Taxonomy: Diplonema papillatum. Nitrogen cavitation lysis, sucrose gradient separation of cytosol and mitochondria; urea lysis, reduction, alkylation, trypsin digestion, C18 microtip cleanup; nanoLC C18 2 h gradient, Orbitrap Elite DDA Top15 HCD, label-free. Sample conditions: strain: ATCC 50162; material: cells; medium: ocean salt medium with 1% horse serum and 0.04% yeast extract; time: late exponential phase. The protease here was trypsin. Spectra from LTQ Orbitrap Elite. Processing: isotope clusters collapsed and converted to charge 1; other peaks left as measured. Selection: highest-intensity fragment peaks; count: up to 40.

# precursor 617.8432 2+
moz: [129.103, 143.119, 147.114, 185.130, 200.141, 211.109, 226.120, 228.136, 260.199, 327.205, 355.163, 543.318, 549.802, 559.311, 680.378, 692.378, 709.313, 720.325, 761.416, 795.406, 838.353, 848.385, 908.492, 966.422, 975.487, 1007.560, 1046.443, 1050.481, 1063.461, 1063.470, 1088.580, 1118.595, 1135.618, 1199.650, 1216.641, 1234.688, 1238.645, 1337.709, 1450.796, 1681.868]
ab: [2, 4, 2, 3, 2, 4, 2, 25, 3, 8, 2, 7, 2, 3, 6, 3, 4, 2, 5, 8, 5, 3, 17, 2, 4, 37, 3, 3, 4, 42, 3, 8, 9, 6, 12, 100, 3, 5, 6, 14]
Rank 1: VQVLDHPGELK (99%)
Modified residues: none; Matched intensity: 66%; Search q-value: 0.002; Precursor neutral mass: 1233.672 Da; Residues the ladder does not order: P7-E9
Annotation: 1234.688 -> prec | 1007.560 -> y9 | 228.136 -> b2 | 908.492 -> y8 | 1135.618 -> y10 | 1118.595 -> y10-NH3 | 327.205 -> b3 | 795.406 -> y7 | 543.318 -> y5 | 680.378 -> y6 | 975.487 -> b9 | 211.109 -> b2-NH3 | 260.199 -> y2 | 692.378 -> b6 | 1088.580 -> b10 | 559.311 -> y10-H2O++ | 147.114 -> y1 | 200.141 -> a2 | 129.103 -> y1-H2O